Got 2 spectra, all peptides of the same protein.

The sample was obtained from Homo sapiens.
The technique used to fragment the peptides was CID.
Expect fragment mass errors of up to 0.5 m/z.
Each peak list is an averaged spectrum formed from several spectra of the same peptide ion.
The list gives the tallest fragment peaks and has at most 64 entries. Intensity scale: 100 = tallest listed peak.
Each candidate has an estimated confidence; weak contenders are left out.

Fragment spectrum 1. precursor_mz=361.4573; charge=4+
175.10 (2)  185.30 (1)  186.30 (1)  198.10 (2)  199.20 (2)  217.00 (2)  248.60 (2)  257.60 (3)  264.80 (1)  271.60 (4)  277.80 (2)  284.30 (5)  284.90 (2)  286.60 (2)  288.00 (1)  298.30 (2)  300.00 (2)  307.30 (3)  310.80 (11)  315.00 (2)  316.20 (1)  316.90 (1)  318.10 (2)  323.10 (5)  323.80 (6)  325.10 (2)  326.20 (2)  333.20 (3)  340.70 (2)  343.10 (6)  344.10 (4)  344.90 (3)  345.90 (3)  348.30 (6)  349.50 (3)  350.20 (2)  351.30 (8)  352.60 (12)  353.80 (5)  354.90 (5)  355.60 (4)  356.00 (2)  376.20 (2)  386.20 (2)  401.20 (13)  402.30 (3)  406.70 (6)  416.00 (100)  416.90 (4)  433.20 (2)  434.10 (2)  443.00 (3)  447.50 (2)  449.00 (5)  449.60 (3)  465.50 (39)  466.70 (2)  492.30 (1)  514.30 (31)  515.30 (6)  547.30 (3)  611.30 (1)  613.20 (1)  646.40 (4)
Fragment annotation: 351.30 -> y5++, 416.00 -> y6++ +E, 465.50 -> y7++ +V, 310.80 -> y7+++, 401.20 -> b3 +RED, 514.30 -> b4 +L, 402.30 -> b3 isotope, 515.30 -> b4 isotope
Rank 1: REDLVEEIKRR (confidence 99%)

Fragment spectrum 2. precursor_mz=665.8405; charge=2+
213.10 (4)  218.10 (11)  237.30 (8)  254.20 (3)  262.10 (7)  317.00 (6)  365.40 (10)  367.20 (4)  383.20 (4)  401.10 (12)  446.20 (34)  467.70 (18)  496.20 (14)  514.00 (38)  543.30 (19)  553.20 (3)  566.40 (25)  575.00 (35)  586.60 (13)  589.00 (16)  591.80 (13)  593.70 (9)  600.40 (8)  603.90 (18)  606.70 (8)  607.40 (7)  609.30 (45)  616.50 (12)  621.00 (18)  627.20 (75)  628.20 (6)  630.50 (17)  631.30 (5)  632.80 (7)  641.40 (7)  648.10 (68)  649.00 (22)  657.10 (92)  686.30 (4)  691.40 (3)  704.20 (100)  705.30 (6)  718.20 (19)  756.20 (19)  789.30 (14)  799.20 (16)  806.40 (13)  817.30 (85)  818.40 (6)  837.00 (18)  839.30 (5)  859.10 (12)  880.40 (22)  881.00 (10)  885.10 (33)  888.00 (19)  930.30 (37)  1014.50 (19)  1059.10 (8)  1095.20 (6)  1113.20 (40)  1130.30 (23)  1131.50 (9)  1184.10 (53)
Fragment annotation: 218.10 -> y2 +AK, 317.00 -> y3 +V, 446.20 -> y4 +E, 575.00 -> y5 +E, 704.20 -> y6 +E, 817.30 -> y7 +I, 930.30 -> y8 +L, 1130.30 -> y10 +AE, 609.30 -> y11++ +S, 401.10 -> b4, 514.00 -> b5 +L, 627.20 -> b6 +I, 756.20 -> b7 +E, 885.10 -> b8 +E, 1014.50 -> b9 +E, 1113.20 -> b10 +V, 686.30 -> y6-H2O, 799.20 -> y7-H2O, 383.20 -> b4-H2O, 496.20 -> b5-H2O, 1095.20 -> b10-H2O, 657.10 -> precursor-H2O++, 628.20 -> b6 isotope, 705.30 -> y6 isotope, 818.40 -> y7 isotope, 1131.50 -> y10 isotope
Rank 1: (+42.01)-ASAELIEEEVAK (confidence 99%)

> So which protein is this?
Histidine--tRNA ligase, cytoplasmic (HARS1, P12081).

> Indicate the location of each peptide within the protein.
ASAELIEEEVAK (26-37), REDLVEEIKRR (491-501).

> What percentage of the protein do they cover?
Sequence coverage is 5% (23 of 509 residues).